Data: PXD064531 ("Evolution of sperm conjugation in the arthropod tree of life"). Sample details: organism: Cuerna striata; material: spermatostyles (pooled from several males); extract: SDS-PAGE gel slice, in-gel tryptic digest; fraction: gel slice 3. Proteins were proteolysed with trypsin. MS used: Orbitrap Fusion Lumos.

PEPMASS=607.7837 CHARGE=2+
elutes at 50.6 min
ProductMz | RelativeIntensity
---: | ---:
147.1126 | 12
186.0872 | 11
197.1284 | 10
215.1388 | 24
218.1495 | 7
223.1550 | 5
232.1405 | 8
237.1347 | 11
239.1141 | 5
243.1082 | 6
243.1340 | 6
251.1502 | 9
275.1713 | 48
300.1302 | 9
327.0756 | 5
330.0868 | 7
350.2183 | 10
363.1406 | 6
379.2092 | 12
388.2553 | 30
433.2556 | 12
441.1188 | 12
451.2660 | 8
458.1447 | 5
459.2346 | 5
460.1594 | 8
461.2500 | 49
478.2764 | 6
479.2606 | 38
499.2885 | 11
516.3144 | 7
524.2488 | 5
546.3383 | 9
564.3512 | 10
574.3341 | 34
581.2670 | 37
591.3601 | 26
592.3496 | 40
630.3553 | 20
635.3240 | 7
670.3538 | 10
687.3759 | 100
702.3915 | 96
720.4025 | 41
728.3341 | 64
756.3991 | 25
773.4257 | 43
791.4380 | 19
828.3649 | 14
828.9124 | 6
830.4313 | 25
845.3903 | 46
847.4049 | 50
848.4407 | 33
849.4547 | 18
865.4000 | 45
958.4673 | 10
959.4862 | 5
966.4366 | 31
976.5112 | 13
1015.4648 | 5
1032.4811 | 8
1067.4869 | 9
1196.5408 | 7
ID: FTTHFGYEGR
Posterior probability: 0.99
PTMs: none | Chemical formula: C56H75N15O16 | Intensity explained: 15% | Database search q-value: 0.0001 | Residues the ladder does not order: Y7-E8, G9-R10
Fragment assignments: 232.1405 -> y2 | 524.2488 -> y4 | 581.2670 -> y5 | 728.3341 -> y6 | 865.4000 -> y7 | 966.4366 -> y8 | 1067.4869 -> y9
Probable second peptide in the scan: EIVHLQAGQC[+57.0215]GNQIGAK, charge 3, m/z 608.31; its peaks: 147.1126 -> y1 | 218.1495 -> y2 | 243.1340 -> b2 | 275.1713 -> y3 | 388.2553 -> y4 | 479.2606 -> b4 | 516.3144 -> y5 | 630.3553 -> y6 | 687.3759 -> y7 | 720.4025 -> b6 | 791.4380 -> b7 | 847.4049 -> y8 | 1032.4811 -> y10